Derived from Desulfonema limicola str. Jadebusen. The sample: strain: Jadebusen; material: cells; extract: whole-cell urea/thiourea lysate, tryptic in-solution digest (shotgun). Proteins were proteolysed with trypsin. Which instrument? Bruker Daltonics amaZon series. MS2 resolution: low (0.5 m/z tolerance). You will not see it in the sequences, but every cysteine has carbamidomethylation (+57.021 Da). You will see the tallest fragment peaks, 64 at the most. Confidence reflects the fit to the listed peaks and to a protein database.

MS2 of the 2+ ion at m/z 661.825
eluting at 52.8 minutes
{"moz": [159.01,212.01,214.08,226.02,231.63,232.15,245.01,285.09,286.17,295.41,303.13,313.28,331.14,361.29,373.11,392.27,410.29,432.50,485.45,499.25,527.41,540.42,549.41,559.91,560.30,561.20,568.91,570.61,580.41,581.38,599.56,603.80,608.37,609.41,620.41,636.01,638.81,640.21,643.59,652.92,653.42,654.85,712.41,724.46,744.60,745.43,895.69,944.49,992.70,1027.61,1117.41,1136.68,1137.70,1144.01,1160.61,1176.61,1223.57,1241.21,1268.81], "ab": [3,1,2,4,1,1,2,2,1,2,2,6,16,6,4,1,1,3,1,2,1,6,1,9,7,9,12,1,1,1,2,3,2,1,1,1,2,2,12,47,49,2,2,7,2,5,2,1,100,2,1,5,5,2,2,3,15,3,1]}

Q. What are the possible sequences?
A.
- VSGSPGNYEATIK: 0.99

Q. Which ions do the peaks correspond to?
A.
361.29: y3
432.50: y4
561.20: y5
724.46: y6
992.70: y9
540.42: y10^2
1136.68: y11
568.91: y11^2
1223.57: y12
331.14: b4
599.56: b7
1176.61: b12
559.91: y11-H2O^2
226.02: b3-H2O
313.28: b4-H2O
745.43: b8-NH3
159.01: a2
652.92: parent-H2O^2
1137.70: y11+i

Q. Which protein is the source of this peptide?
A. Quinone interacting membrane bound oxidoreductase, subunit A (qmoA, A0A975GFN5), residues 90 to 102.

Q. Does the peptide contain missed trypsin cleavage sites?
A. No, none.